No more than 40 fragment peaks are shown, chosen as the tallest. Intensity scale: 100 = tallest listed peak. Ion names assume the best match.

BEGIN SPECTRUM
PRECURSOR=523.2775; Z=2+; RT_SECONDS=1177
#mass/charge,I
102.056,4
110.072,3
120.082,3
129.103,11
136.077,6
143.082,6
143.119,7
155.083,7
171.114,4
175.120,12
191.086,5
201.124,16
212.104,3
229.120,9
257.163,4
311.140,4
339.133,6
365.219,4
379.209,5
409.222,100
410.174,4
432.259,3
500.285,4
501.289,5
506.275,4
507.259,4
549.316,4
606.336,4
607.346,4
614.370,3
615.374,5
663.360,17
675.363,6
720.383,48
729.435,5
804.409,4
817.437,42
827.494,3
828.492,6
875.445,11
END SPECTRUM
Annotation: 175.120 -> y1; 379.209 -> y3; 549.316 -> y5; 606.336 -> y6; 663.360 -> y7; 720.383 -> y8; 817.437 -> y9; 409.222 -> y9++; 229.120 -> b2; 201.124 -> a2; 143.119 -> int. GI-CO; 155.083 -> int. PG; 171.114 -> int. GI; 212.104 -> int. PGG; 102.056 -> imm E; 120.082 -> imm F
Peptide matches:
* VEPGGGGIFGR, 99%
Molecular formula: C46H72N14O14 | Error: +5.0 ppm | Cleavages seen: 7 of 10 | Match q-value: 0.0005 | Protein match: DNA helicase II (DEACI_2538, A0A8S0WPQ5) | Organism: Acididesulfobacillus acetoxydans | Precursor neutral mass: 1044.540 Da | Residues the ladder does not order: V1-E2, G7-I8, F9-G10

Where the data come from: Sample species: Acididesulfobacillus acetoxydans. For digestion, trypsin was used. Note that the data were acquired on Orbitrap Exploris 480 with HCD fragmentation.